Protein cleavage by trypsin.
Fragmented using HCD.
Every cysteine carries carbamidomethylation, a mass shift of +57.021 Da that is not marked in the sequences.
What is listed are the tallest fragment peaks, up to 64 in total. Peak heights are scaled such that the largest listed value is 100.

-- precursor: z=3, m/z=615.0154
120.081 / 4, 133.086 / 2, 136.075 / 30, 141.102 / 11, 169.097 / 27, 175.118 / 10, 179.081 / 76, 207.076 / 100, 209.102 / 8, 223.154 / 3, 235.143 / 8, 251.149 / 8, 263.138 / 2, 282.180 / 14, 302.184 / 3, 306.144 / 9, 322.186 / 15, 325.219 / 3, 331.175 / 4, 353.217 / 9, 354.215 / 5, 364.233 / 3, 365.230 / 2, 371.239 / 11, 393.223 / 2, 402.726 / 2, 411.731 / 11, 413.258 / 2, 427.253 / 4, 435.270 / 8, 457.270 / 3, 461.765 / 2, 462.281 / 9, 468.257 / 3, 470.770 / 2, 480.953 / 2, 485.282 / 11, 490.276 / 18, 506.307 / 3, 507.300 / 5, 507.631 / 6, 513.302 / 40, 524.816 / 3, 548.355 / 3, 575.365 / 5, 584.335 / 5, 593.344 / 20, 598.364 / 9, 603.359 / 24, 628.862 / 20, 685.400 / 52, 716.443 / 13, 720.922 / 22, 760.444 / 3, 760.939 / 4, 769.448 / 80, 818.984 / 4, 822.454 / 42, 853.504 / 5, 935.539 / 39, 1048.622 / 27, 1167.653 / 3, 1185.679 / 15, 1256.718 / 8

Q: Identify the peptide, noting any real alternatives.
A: (carb)-YVPAIAHLIHSLNPVR
Probability: 99%
Also possible: none close

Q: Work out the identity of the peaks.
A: 175.12 = y_1 | 371.24 = y_3 | 485.28 = y_4 | 598.36 = y_5 | 685.40 = y_6 | 822.45 = y_7 | 411.73 = y_7++ | 935.54 = y_8 | 1048.62 = y_9 | 524.82 = y_9++ | 1185.68 = y_10 | 593.34 = y_10++ | 1256.72 = y_11 | 628.86 = y_11++ | 720.92 = y_13++ | 480.95 = y_13+++ | 769.45 = y_14++ | 513.30 = y_14+++ | 818.98 = y_15++ | 207.08 = b_1 | 306.14 = b_2 | 354.22 = y_3-NH3 | 468.26 = y_4-NH3 | 402.73 = y_7-H2O++ | 584.34 = y_10-H2O++ | 760.44 = y_14-H2O++ | 760.94 = y_14-NH3++ | 179.08 = a_1 | 141.10 = internal PA-CO | 169.10 = internal PA | 209.10 = internal AH | 223.15 = internal HL-CO | 251.15 = internal HL | 282.18 = internal PAI | 322.19 = internal IAH | 353.22 = internal PAIA | 364.23 = internal HLI | 393.22 = internal AIAH | 435.27 = internal IAHL | 490.28 = internal PAIAH | 603.36 = internal PAIAHL | 136.08 = Y immonium